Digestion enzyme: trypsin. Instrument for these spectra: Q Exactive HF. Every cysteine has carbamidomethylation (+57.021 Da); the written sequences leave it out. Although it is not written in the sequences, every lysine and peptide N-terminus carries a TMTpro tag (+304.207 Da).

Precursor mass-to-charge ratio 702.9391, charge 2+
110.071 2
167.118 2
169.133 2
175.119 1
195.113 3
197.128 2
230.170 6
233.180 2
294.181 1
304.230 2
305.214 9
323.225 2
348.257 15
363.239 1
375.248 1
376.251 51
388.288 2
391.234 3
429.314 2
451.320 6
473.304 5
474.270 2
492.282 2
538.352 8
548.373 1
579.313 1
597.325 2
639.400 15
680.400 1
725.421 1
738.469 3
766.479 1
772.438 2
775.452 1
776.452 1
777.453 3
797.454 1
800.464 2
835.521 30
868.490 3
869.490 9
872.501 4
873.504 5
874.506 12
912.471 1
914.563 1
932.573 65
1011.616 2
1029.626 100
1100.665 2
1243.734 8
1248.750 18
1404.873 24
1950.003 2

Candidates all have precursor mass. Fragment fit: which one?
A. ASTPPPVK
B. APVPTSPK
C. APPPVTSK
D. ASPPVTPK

C (APPPVTSK).

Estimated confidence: almost certain
Interpreted peaks: 451.320 y1, 538.352 y2, 639.400 y3, 738.469 y4, 835.521 y5, 932.573 y6, 1029.626 y7, 376.251 b1, 473.304 b2, 766.479 b5, 914.563 y6-H2O, 1011.616 y7-H2O, 348.257 a1, 1404.873 parent, 167.118 PP-CO internal, 169.133 PV-CO internal, 195.113 PP internal, 197.128 PV internal, 294.181 PPV internal, 391.234 PPPV internal, 492.282 PPPVT internal, 579.313 PPPVTS internal, 305.214 cleaved tag